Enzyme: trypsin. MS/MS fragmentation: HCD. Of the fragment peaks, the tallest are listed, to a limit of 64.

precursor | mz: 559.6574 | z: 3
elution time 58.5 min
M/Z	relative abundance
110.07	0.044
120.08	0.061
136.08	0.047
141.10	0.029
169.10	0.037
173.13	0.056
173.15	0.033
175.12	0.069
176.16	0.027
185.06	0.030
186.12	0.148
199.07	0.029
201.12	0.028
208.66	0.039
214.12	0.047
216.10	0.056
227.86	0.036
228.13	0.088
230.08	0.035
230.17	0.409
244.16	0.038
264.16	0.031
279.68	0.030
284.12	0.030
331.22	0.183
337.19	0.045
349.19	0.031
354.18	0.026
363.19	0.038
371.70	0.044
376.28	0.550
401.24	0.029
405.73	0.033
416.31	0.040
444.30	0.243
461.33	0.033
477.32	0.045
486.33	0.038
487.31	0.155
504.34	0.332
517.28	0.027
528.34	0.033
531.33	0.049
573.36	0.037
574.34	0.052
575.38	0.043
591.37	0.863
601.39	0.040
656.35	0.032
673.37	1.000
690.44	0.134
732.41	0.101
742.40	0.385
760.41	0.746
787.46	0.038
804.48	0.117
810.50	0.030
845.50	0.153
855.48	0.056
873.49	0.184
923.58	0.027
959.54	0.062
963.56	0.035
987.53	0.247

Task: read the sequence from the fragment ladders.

The precursor ion (m/z 559.6574, charge 3+) has a neutral mass of 1675.950 Da.

From a start of water plus a proton (19.018), the y ions read from the C-terminal end:
y1 376.28: +357.26 = K(+229.16)
y2 504.34: +128.06 = Q
y3 591.37: +87.03 = S
y4 690.44: +99.07 = V
y5 804.48: +114.04 = N
Beyond the last y ion, up to the whole peptide (MH+): 872.48 = a gap (residues unknown)

Reading from the N-terminal end, the b series starts at a proton (1.007):
b1 331.22: +330.21 = T with the terminal +229.16
b2 444.30: +113.08 = L/I
b4 673.37: +229.07 = a gap that could be D + N
b5 760.41: +87.04 = S
b6 873.49: +113.08 = L/I
b7 987.53: +114.04 = N

That gives (tmt)-TL(229.07 Da)SLNVSQK(tmt); these steps do not settle the rest. Read L as L or I.

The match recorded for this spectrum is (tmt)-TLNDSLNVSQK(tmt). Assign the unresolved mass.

ND accounts for the 229.07 gap (calc. 229.070).
Its calculated mass is 1675.951 Da, and the precursor gives 1675.950.

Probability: 0.99
Peaks accounted for:
173.13 int SL-CO
186.12 int NV-CO
201.12 int SL
214.12 int NV
216.10 int SQ
228.13 int LN
230.08 int ND
230.17 whole tag
244.16 y2-NH3++
331.22 b1
376.28 y1
416.31 a2
444.30 b2
486.33 y2-H2O
487.31 y2-NH3
504.34 y2
573.36 y3-H2O
574.34 y3-NH3
591.37 y3
656.35 b4-NH3
673.37 b4
690.44 y4
732.41 a5
742.40 b5-H2O
760.41 b5
787.46 y5-NH3
804.48 y5
845.50 a6
855.48 b6-H2O
873.49 b6
959.54 a7
987.53 b7